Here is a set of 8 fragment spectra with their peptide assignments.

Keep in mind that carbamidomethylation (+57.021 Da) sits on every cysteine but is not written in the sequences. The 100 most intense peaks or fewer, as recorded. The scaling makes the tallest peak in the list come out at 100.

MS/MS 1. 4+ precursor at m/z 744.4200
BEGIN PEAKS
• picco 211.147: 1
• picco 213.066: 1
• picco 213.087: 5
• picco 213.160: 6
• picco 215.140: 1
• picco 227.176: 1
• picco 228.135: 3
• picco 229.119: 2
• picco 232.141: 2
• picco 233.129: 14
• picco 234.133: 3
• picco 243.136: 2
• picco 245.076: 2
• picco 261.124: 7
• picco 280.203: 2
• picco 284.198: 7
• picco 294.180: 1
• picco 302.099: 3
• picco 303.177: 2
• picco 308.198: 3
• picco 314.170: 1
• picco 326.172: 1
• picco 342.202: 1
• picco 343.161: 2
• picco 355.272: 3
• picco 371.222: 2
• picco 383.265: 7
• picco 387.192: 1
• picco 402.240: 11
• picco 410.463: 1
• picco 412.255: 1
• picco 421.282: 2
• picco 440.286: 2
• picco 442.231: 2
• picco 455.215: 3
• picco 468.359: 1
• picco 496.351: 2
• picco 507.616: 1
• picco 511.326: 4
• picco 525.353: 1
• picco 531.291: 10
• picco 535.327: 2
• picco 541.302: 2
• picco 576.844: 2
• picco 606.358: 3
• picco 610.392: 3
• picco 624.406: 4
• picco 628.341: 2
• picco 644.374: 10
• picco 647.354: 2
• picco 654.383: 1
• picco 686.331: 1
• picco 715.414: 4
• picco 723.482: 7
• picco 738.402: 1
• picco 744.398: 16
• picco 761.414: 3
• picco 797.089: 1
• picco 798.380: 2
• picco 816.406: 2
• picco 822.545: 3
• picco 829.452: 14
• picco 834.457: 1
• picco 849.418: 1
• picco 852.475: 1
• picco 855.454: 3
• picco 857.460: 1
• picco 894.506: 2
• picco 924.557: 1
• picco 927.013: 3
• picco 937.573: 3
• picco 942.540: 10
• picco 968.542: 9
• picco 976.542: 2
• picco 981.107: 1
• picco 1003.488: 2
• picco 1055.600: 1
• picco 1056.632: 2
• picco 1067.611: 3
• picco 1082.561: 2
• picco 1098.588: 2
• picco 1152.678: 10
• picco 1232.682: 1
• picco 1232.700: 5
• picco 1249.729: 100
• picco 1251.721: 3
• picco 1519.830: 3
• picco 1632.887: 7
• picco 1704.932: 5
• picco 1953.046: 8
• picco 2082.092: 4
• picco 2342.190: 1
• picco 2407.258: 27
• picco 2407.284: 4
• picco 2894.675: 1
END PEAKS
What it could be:
- IVAVIGAVVDVQFDEGLPPILNALEVAGR (99%)
Formula: C136H224N34O40
Error: -1.0 ppm
Matched intensity: 56%
Peak identities:
ion	m/z
internal LP	211.15
b2	213.16
internal LE-28	215.14
internal IL	227.18
internal VQ	228.14
internal EV	229.12
y2	232.14
internal LE	243.14
internal DE	245.08
b3	284.20
internal DEG	302.10
y3	303.18
internal LPP	308.20
internal VVD	314.17
internal LEV	342.20
internal DVQ	343.16
a4	355.27
b4	383.27
internal ILNA	412.26
internal LPPI	421.28
internal VDVQ	442.23
a5	468.36
b5	496.35
y5	531.29
internal PPILN	535.33
y11^2	576.84
internal PPILNA	606.36
b7	624.41
y6	644.37
y7	715.41
b8	723.48
b9	822.55
y8	829.45
b10	937.57
y9	942.54
y11	1152.68
y12-17	1232.70
y12	1249.73

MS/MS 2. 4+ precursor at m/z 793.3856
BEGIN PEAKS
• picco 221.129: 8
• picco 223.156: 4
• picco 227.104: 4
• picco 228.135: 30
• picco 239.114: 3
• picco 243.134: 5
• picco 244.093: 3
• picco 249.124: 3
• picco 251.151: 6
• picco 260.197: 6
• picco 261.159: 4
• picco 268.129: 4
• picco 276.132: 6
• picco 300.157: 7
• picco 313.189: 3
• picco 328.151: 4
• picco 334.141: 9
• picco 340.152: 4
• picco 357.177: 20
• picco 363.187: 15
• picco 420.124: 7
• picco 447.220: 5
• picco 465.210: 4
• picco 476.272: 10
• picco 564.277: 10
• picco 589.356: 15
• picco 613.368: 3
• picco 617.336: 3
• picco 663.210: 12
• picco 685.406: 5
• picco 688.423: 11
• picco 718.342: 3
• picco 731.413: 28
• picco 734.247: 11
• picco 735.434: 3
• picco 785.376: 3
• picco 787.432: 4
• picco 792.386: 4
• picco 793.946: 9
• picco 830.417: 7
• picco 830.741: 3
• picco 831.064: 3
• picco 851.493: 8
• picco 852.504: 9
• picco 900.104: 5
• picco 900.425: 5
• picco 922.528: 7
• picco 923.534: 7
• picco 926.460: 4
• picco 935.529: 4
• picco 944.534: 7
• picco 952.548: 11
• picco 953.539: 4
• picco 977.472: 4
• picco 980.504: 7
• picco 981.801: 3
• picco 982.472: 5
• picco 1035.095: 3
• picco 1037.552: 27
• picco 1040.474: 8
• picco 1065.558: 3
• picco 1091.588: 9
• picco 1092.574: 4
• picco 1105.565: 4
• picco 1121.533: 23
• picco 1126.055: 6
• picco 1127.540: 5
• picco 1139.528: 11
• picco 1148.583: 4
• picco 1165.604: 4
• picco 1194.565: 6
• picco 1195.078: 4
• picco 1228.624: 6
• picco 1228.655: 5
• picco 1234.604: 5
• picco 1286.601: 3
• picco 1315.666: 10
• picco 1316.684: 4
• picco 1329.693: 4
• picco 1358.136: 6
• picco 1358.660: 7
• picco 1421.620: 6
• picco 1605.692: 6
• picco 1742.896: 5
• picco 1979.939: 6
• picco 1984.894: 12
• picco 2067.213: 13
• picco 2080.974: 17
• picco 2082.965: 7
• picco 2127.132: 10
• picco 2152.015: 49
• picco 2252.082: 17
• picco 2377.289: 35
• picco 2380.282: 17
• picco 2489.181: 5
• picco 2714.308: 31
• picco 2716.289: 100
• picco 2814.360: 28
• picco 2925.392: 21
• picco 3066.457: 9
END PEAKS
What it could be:
- NLEVPETHVATFECEVSHFNVPSTWLK (99%)
Formula: C143H212N36O44S
Error: -1.4 ppm
Matched intensity: 31%
Peak identities:
ion	m/z
b2	228.14
y2	260.20
internal PET	328.15
b3-17	340.15
b3	357.18
internal PETH	465.21
internal PETHV	564.28
y5-17	617.34
y6	731.41
y21^3	830.42
y8	944.53
y25^3	981.80
b18^2	1040.47
y9	1091.59
y19^2	1126.06
y20^2	1194.57
y10	1228.66
y11	1315.67
y23^2	1358.14
y16	1979.94
y17	2080.97
y18	2152.02
y21	2489.18
y24	2814.36
y25-18	2925.39

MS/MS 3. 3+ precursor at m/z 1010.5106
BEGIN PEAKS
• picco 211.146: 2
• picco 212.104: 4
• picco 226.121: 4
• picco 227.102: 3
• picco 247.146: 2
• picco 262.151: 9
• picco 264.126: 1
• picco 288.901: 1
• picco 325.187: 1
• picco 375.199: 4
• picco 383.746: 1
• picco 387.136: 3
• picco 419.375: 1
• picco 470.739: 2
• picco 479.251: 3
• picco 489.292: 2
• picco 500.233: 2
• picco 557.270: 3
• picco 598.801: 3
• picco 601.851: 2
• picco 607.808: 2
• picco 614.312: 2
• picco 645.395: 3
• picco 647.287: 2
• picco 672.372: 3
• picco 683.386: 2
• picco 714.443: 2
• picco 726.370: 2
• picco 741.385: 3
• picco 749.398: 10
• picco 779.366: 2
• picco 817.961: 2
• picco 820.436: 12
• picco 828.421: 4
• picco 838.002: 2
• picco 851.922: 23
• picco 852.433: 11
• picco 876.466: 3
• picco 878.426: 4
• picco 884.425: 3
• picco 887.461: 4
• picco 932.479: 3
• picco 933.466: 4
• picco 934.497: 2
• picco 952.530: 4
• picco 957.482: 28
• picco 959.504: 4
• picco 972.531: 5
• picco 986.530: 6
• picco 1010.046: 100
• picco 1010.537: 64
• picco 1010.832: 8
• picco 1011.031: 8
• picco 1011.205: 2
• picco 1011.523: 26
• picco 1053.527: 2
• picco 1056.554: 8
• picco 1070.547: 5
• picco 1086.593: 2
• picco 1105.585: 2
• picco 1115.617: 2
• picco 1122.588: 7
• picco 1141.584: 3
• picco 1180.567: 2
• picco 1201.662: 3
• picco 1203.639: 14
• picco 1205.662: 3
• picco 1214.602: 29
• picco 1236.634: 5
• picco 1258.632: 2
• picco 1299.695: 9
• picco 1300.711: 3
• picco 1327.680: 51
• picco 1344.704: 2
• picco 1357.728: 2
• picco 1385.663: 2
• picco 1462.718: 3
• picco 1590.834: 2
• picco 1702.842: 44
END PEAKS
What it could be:
- GLRDDALSELSGIPECIFVHAGGFIGGNK (90%)
Formula: C133H209N37O42S
Error: +0.8 ppm
Matched intensity: 43%
Peak identities:
ion	m/z
internal IP	211.15
internal PE	227.10
internal FV	247.15
y4	375.20
internal PEC	387.14
y10-17^2	470.74
y10^2	479.25
b5	557.27
b12-18^2	598.80
b12^2	607.81
internal PECIF	647.29
b7	741.39
y8	749.40
y9	820.44
b8	828.42
y16^2	851.92
b9	957.48
b10-17	1053.53
y11	1056.55
b10	1070.55
y12	1203.64
b12	1214.60
y13-17	1299.70
b13	1327.68
y16	1702.84

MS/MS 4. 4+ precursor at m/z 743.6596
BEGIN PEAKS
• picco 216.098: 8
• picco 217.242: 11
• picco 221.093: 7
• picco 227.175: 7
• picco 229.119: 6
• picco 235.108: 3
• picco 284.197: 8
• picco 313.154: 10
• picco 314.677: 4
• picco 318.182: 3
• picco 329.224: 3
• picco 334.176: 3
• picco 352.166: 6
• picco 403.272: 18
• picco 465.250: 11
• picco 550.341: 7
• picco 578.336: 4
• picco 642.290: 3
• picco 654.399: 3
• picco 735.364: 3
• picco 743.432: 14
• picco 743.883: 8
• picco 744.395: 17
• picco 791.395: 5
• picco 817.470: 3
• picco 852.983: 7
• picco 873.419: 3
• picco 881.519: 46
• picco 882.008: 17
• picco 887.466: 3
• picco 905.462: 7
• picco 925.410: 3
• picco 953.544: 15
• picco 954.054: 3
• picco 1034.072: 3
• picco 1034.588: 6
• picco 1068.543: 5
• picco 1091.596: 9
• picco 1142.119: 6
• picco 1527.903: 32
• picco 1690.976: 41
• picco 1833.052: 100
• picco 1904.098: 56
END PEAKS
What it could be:
- YGISVGLTNYAAAYCTGLLLARRLLNK (90%)
Formula: C134H219N37O37S
Error: -0.7 ppm
Matched intensity: 62%
Peak identities:
ion	m/z
internal TN	216.10
b2	221.09
internal LL	227.18
internal YA	235.11
internal GLL	284.20
b3	334.18
y15^2	881.52
b9-18	887.47
b9	905.46
y18^2	1034.07
b10	1068.54
y13	1527.90
y14	1690.98
y16	1833.05
y17	1904.10

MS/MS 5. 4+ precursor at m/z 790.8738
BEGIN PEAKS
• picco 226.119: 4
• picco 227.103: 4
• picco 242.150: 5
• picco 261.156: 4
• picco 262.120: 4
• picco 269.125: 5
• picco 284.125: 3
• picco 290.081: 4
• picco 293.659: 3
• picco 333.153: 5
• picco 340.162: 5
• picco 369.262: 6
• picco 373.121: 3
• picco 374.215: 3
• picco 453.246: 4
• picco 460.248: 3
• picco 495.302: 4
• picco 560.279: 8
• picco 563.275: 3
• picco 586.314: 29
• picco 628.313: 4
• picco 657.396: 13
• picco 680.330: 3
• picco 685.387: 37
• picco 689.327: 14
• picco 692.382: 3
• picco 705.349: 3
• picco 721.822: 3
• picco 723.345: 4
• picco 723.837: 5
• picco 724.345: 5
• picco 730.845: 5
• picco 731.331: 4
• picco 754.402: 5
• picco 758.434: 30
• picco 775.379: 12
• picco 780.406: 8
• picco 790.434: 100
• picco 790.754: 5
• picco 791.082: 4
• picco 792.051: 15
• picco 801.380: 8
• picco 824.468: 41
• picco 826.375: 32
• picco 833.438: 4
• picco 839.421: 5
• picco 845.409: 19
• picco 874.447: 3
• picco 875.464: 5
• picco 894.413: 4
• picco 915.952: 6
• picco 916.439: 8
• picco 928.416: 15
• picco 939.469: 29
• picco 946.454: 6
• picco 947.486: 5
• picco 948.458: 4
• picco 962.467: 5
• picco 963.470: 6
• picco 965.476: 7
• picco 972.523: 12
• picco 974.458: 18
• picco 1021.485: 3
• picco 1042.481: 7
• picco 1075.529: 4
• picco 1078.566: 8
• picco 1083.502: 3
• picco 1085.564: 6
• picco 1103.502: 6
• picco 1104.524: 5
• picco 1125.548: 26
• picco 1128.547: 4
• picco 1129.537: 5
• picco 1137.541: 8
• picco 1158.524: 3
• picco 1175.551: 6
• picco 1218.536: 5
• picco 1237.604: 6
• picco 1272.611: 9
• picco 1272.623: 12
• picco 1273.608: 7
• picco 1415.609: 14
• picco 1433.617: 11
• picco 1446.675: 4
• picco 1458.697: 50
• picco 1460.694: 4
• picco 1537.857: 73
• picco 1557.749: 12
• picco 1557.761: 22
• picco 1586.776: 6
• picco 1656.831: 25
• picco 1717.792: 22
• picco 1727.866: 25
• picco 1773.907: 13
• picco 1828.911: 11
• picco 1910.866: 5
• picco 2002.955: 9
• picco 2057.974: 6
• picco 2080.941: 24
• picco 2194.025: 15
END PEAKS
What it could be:
- RIVGCVCEEDNTAVVWFWLHEGEAQR (99%)
Formula: C138H206N40O42S2
Error: +0.2 ppm
Matched intensity: 38%
Peak identities:
ion	m/z
internal CE	290.08
b5^2	293.66
b3	369.26
y3	374.22
y5	560.28
y9^2	563.28
b5	586.31
b6	685.39
y6	689.33
y7	826.38
b7	845.41
y8	939.47
y16-17^2	963.47
b8	974.46
b9	1103.50
y9	1125.55
y19^2	1158.52
b10	1218.54
y10	1272.61
y10 M+1	1273.61
b12-18	1415.61
b12	1433.62
y11	1458.70
y12	1557.76
y13	1656.83
y14	1727.87
y15	1828.91
y17	2057.97

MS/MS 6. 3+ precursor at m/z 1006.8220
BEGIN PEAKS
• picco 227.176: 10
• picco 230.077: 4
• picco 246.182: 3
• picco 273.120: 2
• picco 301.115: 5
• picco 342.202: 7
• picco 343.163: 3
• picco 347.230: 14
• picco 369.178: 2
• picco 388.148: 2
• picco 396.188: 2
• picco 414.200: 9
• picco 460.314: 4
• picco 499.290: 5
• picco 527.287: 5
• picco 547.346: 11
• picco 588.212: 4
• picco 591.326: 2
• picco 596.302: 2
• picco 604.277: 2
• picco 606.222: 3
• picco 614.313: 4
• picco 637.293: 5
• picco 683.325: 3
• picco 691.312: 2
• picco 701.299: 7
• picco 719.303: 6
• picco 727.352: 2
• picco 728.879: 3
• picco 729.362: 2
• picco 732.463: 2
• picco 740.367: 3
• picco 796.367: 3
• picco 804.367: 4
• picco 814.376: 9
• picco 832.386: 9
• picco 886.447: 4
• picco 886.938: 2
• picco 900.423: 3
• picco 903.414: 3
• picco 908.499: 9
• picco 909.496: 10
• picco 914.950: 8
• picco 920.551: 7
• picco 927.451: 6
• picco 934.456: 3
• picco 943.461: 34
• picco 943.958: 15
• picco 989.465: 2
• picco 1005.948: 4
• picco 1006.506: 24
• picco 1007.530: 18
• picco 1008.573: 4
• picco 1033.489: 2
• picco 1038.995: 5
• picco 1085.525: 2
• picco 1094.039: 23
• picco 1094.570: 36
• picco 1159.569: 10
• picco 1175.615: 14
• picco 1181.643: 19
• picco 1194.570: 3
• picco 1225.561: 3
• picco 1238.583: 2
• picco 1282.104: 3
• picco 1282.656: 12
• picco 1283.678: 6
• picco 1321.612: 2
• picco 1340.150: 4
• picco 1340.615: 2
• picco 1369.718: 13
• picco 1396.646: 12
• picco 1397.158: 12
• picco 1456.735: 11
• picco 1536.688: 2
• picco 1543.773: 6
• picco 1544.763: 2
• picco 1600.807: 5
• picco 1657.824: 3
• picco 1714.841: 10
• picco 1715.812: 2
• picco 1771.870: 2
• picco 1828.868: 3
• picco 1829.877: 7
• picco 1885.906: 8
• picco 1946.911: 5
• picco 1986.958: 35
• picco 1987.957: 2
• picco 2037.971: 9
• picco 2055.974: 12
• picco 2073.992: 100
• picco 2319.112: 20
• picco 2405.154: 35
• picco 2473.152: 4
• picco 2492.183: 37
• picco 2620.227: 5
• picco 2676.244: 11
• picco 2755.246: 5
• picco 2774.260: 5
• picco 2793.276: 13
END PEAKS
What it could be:
- LLDGGASSMISTGGGGGGGSSSTSSSSTKSITVK (98%)
Formula: C120H208N36O52S
Error: -0.6 ppm
Matched intensity: 58%
Peak identities:
ion	m/z
b2	227.18
internal DGG	230.08
y2	246.18
internal GGAS	273.12
internal DGGA	301.12
b3	342.20
internal LDGG	343.16
y3	347.23
y4	460.31
a6	499.29
b6	527.29
y5	547.35
b7-18	596.30
b7	614.31
b9-18	814.38
b9	832.39
y20^2	886.45
y21^2	914.95
b10-18	927.45
y22-18^2	934.46
y22^2	943.46
y22^2 M+1	943.96
y25-17^2	1085.53
y25^2	1094.04
y26^2	1159.57
y27-17^2	1194.57
y29^2	1282.10
y32^2	1396.65
y32^2 M+1	1397.16
y16	1543.77
y17	1600.81
y18	1657.82
y19	1714.84
y20	1771.87
y22	1885.91
y23	1986.96
y23 M+1	1987.96
y24-18	2055.97
y24	2073.99
y27	2405.15
y28	2492.18
y30	2620.23
b32-18	2755.25
y32-18	2774.26

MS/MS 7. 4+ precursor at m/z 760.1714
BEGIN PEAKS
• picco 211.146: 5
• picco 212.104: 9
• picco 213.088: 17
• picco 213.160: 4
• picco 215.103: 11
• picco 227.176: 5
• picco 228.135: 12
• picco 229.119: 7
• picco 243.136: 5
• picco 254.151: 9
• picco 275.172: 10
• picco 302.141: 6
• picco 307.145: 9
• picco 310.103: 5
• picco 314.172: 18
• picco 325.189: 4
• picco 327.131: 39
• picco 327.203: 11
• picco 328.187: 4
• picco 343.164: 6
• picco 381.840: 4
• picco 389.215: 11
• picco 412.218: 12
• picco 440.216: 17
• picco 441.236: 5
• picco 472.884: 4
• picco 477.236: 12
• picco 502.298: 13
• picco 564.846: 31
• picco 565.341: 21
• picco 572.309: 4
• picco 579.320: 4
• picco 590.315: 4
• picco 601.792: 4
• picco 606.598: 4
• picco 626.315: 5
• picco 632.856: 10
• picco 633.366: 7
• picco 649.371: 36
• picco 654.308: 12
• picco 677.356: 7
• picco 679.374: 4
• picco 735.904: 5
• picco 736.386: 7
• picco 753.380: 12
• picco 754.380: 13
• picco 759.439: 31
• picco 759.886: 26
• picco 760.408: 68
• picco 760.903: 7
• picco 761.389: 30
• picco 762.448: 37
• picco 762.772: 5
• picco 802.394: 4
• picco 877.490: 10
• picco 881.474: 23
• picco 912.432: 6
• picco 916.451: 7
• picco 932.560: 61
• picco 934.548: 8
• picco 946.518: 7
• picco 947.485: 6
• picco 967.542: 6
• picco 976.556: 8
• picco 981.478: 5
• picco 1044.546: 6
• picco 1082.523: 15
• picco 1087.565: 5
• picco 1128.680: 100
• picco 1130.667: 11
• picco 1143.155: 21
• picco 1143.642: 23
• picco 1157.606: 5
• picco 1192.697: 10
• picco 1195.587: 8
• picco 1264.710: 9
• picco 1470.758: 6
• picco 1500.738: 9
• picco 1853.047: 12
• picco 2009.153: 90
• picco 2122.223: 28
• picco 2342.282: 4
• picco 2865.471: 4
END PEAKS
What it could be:
- DPNIDVVYIGVVHTHHLPVGLLFLNAGK (99%)
Formula: C142H221N37O37
Error: +0.5 ppm
Matched intensity: 60%
Peak identities:
ion	m/z
internal LP	211.15
internal PN	212.10
b2	213.09
internal DV	215.10
internal LL	227.18
internal NI	228.14
internal ID	229.12
y5-17^2	243.14
internal PVG	254.15
y3	275.17
b3-17	310.10
internal DVV	314.17
y6^2	325.19
b3	327.13
internal IDV	328.19
internal NID	343.16
y4	389.22
a4	412.22
b4	440.22
internal DVVY	477.24
y5	502.30
y11^2	564.85
a6	626.32
y6	649.37
b6	654.31
b7	753.38
y7	762.45
y16^2	877.49
b8	916.45
y9	932.56
y18^2	976.56
b19-18^2	1044.55
y11	1128.68
y21^2	1143.16
y22^2	1192.70
y17	1853.05
y19	2009.15
y20	2122.22

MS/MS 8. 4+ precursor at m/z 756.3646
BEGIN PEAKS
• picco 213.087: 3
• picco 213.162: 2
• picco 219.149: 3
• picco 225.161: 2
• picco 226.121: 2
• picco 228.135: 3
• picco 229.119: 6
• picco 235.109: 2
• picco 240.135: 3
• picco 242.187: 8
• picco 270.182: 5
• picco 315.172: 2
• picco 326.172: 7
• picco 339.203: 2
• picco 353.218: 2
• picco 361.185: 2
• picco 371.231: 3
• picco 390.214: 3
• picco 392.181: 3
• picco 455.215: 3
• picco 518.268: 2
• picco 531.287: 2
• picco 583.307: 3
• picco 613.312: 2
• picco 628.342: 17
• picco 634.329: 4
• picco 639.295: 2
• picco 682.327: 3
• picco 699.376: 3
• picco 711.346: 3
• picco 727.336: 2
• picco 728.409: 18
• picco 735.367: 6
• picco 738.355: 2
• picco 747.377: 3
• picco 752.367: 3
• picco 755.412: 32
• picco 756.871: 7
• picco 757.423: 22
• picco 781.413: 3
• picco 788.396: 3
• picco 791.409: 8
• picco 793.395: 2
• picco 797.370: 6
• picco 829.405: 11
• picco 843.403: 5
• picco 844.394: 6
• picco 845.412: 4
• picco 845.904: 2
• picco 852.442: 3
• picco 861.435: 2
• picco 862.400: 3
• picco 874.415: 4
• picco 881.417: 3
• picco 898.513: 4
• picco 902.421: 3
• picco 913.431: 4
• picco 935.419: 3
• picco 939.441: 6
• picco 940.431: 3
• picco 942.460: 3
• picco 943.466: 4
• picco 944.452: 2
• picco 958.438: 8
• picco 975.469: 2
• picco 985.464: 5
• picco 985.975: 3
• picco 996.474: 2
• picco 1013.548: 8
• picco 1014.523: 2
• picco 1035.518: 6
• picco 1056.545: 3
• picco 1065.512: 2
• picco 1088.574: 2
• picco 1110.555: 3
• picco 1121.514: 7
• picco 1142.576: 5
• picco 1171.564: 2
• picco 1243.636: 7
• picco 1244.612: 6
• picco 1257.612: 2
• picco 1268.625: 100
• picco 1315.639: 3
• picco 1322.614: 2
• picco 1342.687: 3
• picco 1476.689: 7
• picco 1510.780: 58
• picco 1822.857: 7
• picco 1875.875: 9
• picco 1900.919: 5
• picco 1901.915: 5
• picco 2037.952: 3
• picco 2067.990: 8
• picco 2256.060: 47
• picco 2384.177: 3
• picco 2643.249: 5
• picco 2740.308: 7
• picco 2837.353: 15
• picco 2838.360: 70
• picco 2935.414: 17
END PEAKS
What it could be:
- SPPVEEKPEELREPFHYEFSYWAR (90%)
Formula: C141H196N34O41
Error: -0.1 ppm
Matched intensity: 28%
Peak identities:
ion	m/z
internal PVE	326.17
internal PVEE	455.22
internal PVEEK	583.31
b6	639.30
y5	682.33
b13-17^2	752.37
y6	829.41
b15-17^2	874.42
y20^3	881.42
y7-18	940.43
b16-18^2	942.46
y7	958.44
b9-18	975.47
y8	1121.51
y14	1900.92
y14 M+1	1901.92
y17	2256.06
y18	2384.18
y22	2838.36
y23	2935.41

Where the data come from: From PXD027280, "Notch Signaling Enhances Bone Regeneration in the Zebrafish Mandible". The material is from Danio rerio. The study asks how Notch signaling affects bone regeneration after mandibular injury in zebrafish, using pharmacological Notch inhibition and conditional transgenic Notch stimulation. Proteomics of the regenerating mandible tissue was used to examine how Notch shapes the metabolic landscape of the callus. For digestion, trypsin was used. Instrument = Q Exactive HF. Fragment peaks have been charge-reduced to 1+ wherever their charge could be determined.